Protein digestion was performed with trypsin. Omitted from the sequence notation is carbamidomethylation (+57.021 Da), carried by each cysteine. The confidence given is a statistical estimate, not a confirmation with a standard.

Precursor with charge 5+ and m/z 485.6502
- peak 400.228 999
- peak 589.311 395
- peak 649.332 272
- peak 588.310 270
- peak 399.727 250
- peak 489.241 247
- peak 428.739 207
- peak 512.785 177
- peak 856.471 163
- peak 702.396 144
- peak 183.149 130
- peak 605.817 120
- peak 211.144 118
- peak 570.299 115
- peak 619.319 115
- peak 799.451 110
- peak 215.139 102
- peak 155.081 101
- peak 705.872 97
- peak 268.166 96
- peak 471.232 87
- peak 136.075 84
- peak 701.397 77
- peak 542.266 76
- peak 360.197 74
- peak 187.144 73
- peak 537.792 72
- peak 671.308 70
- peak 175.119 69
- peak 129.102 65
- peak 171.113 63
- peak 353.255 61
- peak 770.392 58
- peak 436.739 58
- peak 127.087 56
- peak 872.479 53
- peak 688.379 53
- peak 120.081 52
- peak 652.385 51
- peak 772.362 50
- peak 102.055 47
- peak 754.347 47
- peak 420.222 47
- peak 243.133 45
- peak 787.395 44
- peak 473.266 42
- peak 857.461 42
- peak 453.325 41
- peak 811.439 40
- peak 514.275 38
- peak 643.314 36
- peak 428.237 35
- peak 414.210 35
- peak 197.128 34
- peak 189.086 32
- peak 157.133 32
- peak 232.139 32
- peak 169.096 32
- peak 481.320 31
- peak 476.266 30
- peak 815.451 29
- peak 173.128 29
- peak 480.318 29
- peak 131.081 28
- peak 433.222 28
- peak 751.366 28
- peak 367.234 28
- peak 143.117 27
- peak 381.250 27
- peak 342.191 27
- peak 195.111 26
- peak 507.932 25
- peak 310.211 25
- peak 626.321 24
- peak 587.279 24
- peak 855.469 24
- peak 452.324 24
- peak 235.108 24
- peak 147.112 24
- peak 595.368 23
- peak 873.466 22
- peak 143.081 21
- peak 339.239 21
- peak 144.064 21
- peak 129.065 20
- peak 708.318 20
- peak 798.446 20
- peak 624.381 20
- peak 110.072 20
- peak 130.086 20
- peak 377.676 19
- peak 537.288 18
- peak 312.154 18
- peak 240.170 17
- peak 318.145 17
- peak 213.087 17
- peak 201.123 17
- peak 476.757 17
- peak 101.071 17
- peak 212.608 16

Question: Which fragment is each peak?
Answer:
101.071: Q immonium
102.055: E immonium
110.072: H immonium
175.119: y(1)
342.191: y(9)^3+
377.676: b(7)-18^2+
414.210: b(3)
433.222: y(12)^3+
471.232: b(4)
512.785: y(9)^2+
514.275: y(4)
542.266: b(5)
570.299: y(10)^2+
605.817: y(11)^2+
643.314: b(12)^2+
649.332: y(12)^2+
671.308: b(6)
705.872: y(13)^2+
754.347: b(7)-18
770.392: y(14)^2+
772.362: b(7)
811.439: y(7)

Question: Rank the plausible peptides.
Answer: RQEGAETLELSADGRPVTTHTR
Match confidence: 99%

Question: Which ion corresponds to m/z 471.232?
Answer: m/z 471.232 is identified as b(4), representing the first 4 residues (RQEG), charge 1+.

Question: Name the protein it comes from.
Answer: Vesicular glutamate transporter 1 (Slc17a7, Q3TXX4), residues 26 to 47.

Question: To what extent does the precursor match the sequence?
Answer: Against the calculated m/z of 485.6503, the error is -0.3 ppm.